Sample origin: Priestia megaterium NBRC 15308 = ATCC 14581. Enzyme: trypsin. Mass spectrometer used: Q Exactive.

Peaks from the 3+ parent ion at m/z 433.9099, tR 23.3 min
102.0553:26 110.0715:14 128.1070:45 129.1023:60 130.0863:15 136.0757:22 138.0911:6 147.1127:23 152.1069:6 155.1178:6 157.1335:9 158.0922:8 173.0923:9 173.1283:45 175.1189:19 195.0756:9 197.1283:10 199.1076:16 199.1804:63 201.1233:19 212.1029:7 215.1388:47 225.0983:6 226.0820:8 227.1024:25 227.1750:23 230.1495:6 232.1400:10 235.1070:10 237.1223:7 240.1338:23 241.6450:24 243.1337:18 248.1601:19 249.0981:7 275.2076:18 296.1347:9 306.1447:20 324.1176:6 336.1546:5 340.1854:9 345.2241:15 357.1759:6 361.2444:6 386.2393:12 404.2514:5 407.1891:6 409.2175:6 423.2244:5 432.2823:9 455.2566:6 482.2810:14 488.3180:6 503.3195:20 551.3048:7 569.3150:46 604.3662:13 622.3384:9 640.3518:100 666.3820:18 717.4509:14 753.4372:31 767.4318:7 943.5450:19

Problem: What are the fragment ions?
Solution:
- immonium E, 102.0553
- y1-18, 129.1023
- y1-17, 130.0863
- y1, 147.1127
- a2, 215.1388
- b2, 243.1337
- y2, 275.2076
- b3, 357.1759
- y3-18, 386.2393
- y3, 404.2514
- y4, 503.3195
- y5, 604.3662
- y6, 717.4509
- y8, 943.5450

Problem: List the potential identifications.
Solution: LENPELTVEKK 0.99

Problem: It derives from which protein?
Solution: Phosphoenolpyruvate-protein phosphotransferase (ptsI, O69251), residues 22 to 32 (shared; other genes: 1).